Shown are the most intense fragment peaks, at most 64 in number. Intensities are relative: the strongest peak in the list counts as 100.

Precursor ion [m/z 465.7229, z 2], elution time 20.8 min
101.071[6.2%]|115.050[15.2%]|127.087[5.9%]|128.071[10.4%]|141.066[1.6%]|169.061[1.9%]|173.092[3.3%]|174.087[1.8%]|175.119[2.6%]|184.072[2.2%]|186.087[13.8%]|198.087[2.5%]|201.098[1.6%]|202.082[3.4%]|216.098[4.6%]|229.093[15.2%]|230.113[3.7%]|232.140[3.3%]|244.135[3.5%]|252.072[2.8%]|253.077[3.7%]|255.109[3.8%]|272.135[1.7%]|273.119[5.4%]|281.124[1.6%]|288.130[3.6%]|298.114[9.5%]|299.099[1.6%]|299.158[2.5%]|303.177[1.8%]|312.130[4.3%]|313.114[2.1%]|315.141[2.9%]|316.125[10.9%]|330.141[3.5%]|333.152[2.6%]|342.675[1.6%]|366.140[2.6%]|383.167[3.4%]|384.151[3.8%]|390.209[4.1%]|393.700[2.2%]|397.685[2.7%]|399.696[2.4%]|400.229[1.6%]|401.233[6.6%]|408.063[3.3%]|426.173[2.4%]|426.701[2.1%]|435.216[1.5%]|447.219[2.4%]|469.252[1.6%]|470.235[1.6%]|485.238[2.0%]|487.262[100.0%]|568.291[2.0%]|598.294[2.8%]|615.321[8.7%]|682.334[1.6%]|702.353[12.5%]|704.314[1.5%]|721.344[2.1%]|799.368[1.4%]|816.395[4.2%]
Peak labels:
m/z 101.071: immonium Q
m/z 115.050: b1
m/z 174.087: internal NS-CO
m/z 175.119: y1
m/z 184.072: internal NS-H2O
m/z 198.087: internal SQ-H2O
m/z 201.098: a2
m/z 202.082: internal NS
m/z 216.098: internal SQ
m/z 229.093: b2
m/z 232.140: y2
m/z 244.135: y5^2+
m/z 288.130: a3
m/z 298.114: b3-H2O
m/z 299.099: b3-NH3
m/z 299.158: y6-H2O^2+
m/z 303.177: y3
m/z 312.130: internal NSQ-H2O
m/z 316.125: b3
m/z 330.141: internal NSQ
m/z 342.675: y7-H2O^2+
m/z 390.209: y4
m/z 399.696: y8-H2O^2+
m/z 426.173: b4-H2O
m/z 469.252: y5-H2O
m/z 470.235: y5-NH3
m/z 487.262: y5
m/z 598.294: y6-NH3
m/z 615.321: y6
m/z 702.353: y7
m/z 799.368: y8-NH3
m/z 816.395: y8
Possible sequences: {"[Carbamyl]-ANSQPSAGR": "almost certain, 99%"}
Mods: carbamylation on the N-terminus; Mass error: -0.3 ppm; Share of listed intensity explained: 69%; Bonds covered: 8 of 8; From protein: Replication protein A 32 kDa subunit (RPA2, P15927); Taxon: Homo sapiens; Order taken from the database: none

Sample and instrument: Taxon: Homo sapiens. Conditions of this sample: material: cells; strain: 143B.TK- and its rho0 derivative (mixed); method: SILAC labelling, Q Exactive; silac mix: rho0 cells versus parental 143B.TK- cells. Proteins were digested with trypsin. Ions fragmented via HCD.